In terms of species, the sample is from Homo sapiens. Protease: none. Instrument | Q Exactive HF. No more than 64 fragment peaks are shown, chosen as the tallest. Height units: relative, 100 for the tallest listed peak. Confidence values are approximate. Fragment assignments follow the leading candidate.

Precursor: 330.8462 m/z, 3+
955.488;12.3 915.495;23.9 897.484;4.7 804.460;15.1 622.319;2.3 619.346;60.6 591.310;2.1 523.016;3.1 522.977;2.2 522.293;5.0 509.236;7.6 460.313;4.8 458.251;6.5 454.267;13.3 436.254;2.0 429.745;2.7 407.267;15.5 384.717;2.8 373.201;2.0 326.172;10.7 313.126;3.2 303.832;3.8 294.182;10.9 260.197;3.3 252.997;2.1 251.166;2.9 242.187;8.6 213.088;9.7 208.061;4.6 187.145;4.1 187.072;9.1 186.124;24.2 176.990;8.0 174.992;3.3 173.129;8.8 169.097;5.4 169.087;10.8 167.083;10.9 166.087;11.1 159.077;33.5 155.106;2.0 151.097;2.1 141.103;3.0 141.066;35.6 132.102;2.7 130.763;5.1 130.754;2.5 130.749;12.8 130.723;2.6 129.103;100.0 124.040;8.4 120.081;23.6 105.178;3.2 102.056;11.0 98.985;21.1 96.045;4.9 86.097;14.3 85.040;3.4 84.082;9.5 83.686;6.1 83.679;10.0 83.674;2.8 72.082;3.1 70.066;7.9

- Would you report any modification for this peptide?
  The answer is no.

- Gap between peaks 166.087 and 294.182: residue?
  gap=128.095; residue=lysine (K); residue mass=128.095

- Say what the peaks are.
  - 166.087: y1
- 294.182: y2
- 407.267: y3
- 522.293: y4
- 619.346: y5
- 804.460: y7
- 187.072: b2
- 915.495: y8-H2O
- 458.251: y8-H2O^2
- 159.077: a2
- 326.172: int. PDL
- 454.267: int. KPDL
- 70.066: immonium P
- 84.082: immonium K-NH3
- 86.097: immonium L/I
- 102.056: immonium E
- 120.081: immonium F

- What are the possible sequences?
  #1 GEGKPDLKF, probability 0.99

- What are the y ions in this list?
  y1, y2, y3, y4, y5 and y7.

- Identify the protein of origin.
  Formin-binding protein 1 (FNBP1, Q96RU3), residues 305 to 313.

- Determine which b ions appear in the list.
  b2.